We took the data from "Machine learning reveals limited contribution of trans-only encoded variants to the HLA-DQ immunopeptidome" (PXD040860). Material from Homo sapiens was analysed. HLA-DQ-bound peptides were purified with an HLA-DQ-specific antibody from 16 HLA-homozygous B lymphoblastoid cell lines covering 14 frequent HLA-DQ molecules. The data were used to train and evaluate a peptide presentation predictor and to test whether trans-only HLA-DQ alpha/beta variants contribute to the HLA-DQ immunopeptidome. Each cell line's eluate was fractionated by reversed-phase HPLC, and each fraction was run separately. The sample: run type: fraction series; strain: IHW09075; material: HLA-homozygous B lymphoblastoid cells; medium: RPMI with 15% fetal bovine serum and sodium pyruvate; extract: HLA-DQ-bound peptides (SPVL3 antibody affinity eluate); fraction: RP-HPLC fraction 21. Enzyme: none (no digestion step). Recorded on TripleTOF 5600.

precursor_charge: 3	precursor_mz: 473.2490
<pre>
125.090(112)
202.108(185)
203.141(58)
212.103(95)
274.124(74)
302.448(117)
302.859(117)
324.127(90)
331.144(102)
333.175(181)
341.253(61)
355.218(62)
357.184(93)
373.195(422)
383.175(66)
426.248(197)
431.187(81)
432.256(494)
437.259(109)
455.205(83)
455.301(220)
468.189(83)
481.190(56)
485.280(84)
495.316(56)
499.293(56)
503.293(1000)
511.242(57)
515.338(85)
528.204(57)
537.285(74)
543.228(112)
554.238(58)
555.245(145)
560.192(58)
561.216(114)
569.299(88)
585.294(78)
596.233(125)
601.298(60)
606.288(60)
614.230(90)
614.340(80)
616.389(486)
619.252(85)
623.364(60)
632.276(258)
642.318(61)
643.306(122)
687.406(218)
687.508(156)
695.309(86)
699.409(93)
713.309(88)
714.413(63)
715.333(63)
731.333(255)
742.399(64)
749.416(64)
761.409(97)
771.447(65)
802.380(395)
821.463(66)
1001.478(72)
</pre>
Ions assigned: {"y4+": 432.256, "y5+": 503.293, "y6+": 616.389, "y7+": 687.406, "b5+": 561.216, "b6+": 632.276, "b7+": 731.333, "b8+": 802.380, "y5-H2O+": 485.280, "b5-H2O+": 543.228, "b6-H2O+": 614.230, "b7-H2O+": 713.309, "b12-H2O++": 606.288}
Matches:
* DSQETAVAIASRLG (good, 90%)
Modified residues: none
Formula: C58H100N18O23
From protein: Calcium-transporting ATPase type 2C member 1 (ATP2C1, P98194)
Location: 572-585
Organism: Homo sapiens